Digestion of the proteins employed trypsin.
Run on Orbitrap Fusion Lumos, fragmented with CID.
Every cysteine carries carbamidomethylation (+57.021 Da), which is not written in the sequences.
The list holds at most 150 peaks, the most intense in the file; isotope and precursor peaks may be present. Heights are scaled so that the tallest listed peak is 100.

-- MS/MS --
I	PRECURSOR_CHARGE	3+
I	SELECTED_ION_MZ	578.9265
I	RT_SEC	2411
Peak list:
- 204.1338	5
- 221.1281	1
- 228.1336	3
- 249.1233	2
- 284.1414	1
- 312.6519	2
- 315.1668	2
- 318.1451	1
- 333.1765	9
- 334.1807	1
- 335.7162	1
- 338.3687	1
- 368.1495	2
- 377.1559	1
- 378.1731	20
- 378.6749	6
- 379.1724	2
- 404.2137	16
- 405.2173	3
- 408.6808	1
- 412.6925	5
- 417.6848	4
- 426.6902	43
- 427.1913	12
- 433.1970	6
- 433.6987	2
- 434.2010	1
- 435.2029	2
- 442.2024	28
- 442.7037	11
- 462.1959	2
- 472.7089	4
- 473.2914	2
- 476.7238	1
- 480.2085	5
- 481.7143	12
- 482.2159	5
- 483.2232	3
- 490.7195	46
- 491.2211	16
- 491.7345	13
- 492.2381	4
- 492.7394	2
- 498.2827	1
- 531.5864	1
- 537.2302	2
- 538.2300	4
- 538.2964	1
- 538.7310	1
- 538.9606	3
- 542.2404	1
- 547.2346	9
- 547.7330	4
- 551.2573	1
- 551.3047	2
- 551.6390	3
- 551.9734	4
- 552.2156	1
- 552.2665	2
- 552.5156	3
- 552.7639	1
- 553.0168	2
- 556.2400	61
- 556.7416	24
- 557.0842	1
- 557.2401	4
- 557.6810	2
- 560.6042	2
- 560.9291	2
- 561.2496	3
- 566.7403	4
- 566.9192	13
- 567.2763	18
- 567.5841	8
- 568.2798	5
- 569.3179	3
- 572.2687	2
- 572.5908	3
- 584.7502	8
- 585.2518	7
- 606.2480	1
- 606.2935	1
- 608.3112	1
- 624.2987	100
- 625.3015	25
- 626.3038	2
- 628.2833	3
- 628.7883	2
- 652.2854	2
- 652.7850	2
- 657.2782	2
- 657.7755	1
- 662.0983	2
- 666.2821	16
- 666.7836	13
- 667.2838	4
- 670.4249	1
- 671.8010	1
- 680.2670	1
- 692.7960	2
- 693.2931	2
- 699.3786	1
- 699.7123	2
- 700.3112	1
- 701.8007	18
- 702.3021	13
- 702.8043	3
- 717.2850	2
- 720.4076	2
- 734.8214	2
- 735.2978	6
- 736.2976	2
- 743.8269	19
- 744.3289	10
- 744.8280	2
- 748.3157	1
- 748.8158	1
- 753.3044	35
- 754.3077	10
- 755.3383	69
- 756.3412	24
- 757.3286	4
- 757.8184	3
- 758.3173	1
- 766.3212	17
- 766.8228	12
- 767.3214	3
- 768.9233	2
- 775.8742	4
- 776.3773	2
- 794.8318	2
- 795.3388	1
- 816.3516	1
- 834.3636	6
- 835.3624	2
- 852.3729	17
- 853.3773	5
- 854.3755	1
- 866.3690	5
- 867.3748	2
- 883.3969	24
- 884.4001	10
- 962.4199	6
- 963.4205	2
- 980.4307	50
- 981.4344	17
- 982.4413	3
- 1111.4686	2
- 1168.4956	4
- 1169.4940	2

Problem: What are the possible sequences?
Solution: FTSGSGSEVQMGYAEGK
Confidence: secure

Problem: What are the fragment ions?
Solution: y2 = 204.13; a2 = 221.13; internal VQ = 228.13; b2 = 249.12; y5(2+) = 284.14; y6(2+) = 312.65; y3-H2O = 315.17; b3-H2O = 318.15; y3 = 333.18; y3+i = 334.18; y7(2+) = 378.17; y7(2+)+i = 378.67; y4 = 404.21; y4+i = 405.22; y8-H2O(2+) = 433.20; y8-H2O(2+)+i = 433.70; y8-H2O(2+)+2i = 434.20; y8(2+) = 442.20; y8(2+)+i = 442.70; b5-H2O = 462.20; b5 = 480.21; y9(2+) = 491.73; y9(2+)+i = 492.24; y9(2+)+2i = 492.74; b6 = 537.23; y5 = 567.28; y5+i = 568.28; b7-H2O = 606.25; y6-H2O = 606.29; y6 = 624.30; y6+i = 625.30; y6+2i = 626.30; y12(2+) = 628.28; y12(2+)+i = 628.79; y13(2+) = 671.80; y14(2+) = 700.31; y15-H2O(2+) = 734.82; b8-H2O = 735.30; b8-H2O+i = 736.30; y15(2+) = 743.83; y15(2+)+i = 744.33; y15(2+)+2i = 744.83; b8 = 753.30; b8+i = 754.31; y7 = 755.34; y7+i = 756.34; b9-H2O = 834.36; b9-H2O+i = 835.36; b9 = 852.37; b9+i = 853.38; b9+2i = 854.38; y8-NH3 = 866.37; y8-NH3+i = 867.37; y8 = 883.40; y8+i = 884.40; b10-H2O = 962.42; b10-H2O+i = 963.42; b10 = 980.43; b10+i = 981.43; b10+2i = 982.44; b11 = 1111.47; b12 = 1168.50; b12+i = 1169.49